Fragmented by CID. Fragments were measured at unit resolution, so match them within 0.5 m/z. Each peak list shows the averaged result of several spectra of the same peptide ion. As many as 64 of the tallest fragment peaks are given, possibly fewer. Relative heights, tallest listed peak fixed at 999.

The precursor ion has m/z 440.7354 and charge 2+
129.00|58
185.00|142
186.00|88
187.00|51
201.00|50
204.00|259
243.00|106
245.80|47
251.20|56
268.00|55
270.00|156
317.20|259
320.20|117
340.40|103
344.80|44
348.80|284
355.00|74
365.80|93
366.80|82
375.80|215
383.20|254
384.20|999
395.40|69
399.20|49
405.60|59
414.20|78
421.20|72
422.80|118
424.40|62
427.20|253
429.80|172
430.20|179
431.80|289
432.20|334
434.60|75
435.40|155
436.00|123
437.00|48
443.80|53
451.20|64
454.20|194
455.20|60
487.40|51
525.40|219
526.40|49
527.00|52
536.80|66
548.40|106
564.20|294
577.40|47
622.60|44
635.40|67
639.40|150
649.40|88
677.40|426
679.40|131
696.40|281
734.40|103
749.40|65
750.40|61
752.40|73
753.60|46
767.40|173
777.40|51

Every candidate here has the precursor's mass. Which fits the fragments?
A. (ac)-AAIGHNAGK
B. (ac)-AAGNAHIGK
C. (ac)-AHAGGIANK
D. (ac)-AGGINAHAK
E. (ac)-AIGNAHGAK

Selected: B, (ac)-AAGNAHIGK. The number of matched b and y ions is 10 for A, 15 for B, 5 for C, 6 for D and 3 for E.

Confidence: 0.99
Peak identities:
ion	m/z
y2	204.00
y3	317.20
y4	454.20
y5	525.40
y6	639.40
y6^2+	320.20
y7	696.40
y7^2+	348.80
y8	767.40
y8^2+	384.20
b2	185.00
b5	427.20
b6	564.20
b7	677.40
b8	734.40
y1-H2O	129.00
y7-NH3	679.40
y8-H2O	749.40
a5	399.20
precursor-H2O^2+	432.20
y4 13C	455.20
y5 13C	526.40